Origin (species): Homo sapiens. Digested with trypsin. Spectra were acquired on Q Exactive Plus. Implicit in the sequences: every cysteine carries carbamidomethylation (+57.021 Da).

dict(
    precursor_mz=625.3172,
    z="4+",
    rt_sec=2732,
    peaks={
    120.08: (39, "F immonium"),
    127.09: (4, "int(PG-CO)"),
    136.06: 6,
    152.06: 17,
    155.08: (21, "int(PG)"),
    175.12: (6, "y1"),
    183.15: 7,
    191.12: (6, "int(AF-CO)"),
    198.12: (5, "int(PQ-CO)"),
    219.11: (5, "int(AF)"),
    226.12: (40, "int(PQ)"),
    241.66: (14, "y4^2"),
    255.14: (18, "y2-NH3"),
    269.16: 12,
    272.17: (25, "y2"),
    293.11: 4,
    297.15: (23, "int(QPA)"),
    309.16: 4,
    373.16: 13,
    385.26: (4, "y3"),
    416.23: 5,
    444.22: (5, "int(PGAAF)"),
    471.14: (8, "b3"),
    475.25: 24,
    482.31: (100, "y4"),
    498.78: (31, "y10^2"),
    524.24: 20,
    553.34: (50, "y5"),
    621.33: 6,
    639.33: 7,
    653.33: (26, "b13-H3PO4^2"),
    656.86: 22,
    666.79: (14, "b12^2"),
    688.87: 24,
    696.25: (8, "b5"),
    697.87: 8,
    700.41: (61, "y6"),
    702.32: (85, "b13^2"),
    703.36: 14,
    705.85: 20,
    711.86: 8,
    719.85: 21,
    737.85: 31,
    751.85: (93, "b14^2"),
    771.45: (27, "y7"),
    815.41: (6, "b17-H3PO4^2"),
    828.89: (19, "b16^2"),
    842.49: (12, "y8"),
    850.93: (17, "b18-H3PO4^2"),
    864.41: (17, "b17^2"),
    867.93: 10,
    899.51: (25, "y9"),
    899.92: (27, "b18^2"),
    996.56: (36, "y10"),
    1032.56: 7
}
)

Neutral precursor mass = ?
Result 2497.240 Da; calc: (m/z − 1.00728) × 4.

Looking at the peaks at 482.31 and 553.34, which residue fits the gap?
The gap equals 71.03 and corresponds to alanine (A), which has a residue mass of 71.04.

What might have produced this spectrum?
M[+15.9949]RS[+79.9663]PQPARPGSAAVPGAAFAPIPR (prob. 0.99)

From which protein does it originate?
Isoform 2 of Synaptopodin (SYNPO, Q8N3V7-2), residues 802 to 825.

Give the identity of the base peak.
The ion at m/z 482.31 is y4, corresponding to the last 4 residues (PIPR), charge 1+.